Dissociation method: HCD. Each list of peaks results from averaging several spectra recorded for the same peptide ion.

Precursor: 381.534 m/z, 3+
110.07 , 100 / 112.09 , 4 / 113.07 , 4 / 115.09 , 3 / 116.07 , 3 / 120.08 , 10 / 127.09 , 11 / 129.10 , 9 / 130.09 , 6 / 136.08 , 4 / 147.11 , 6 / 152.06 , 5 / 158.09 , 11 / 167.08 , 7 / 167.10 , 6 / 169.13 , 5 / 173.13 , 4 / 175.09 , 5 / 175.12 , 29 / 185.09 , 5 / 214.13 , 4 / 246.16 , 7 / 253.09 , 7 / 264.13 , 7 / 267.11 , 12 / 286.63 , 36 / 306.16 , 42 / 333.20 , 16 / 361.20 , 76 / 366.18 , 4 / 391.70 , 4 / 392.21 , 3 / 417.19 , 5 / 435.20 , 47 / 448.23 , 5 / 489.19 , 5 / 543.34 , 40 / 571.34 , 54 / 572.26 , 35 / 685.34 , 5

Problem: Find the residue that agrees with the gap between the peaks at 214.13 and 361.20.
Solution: Subtraction gives 147.07, which matches the residue mass of phenylalanine (F) (147.07).

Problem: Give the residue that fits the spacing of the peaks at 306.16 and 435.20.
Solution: The residue matching the gap of 129.04 is glutamate (E), residue mass 129.04.

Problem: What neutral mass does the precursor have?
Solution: In daltons, 1141.580, from (m/z − 1.00728) × 3.

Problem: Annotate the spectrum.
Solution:
- 175.12: y1
- 306.16: y2
- 435.20: y3
- 572.26: y4
- 286.63: y4^2
- 685.34: y5
- 391.70: y6^2
- 214.13: b1
- 361.20: b2
- 571.34: b4
- 158.09: y1-NH3
- 417.19: y3-H2O
- 333.20: a2
- 543.34: a4
- 267.11: internal HE
- 110.07: H immonium
- 112.09: R-NH3 immonium
- 120.08: F immonium
- 392.21: y6^2 iso1

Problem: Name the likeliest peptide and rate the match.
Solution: [+57.0215]-RFPLHEMR 99%